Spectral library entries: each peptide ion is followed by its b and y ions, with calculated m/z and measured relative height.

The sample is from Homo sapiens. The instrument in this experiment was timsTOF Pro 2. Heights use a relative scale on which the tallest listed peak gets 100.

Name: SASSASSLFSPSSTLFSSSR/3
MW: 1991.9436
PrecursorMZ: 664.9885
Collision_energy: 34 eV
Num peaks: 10
436.215 100 y4
491.210 38 b6
534.770 60 y10++
583.283 61 y5
691.326 31 b8
696.367 29 y6
884.447 32 y8
971.479 22 y9
1068.532 75 y10
1155.564 8 y11

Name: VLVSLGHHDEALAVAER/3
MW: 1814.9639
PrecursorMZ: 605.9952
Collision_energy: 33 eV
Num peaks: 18
375.199 24 y3
474.267 21 y4
487.251 10 y9++
545.304 32 y5
579.799 34 b11++
652.821 37 y12++
658.388 35 y6
671.859 27 b13++
709.363 36 y13++
729.425 21 y7
752.879 100 y14++
802.413 66 y15++
858.468 8 y8
858.955 33 y16++
973.495 33 y9
1087.553 16 b10
1110.554 19 y10
1342.711 21 b13

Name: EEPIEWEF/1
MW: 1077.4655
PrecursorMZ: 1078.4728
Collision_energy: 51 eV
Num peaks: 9
259.092 99 b2
356.145 57 b3
469.229 81 b4
481.208 92 y3
598.272 58 b5
610.251 100 y4
784.351 91 b6
820.388 71 y6
913.394 61 b7

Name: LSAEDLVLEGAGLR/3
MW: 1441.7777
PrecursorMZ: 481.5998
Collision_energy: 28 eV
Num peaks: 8
345.224 57 y3
416.262 58 y4
473.283 83 y5
516.230 100 b5
602.326 63 y6
629.314 44 b6
715.410 44 y7
814.478 42 y8

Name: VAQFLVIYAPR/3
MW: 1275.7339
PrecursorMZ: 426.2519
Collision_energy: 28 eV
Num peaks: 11
272.172 28 y2
299.171 29 b3
343.209 33 y3
446.240 40 b4
506.272 100 y4
559.324 34 b5
619.356 41 y5
658.392 23 b6
718.425 16 y6
831.509 41 y7
978.577 15 y8

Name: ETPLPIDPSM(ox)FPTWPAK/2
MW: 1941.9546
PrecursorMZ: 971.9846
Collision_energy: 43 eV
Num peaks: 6
441.234 100 b4
766.398 44 b7
950.483 49 b9
993.486 26 y8
1177.571 28 y10
1502.735 26 y13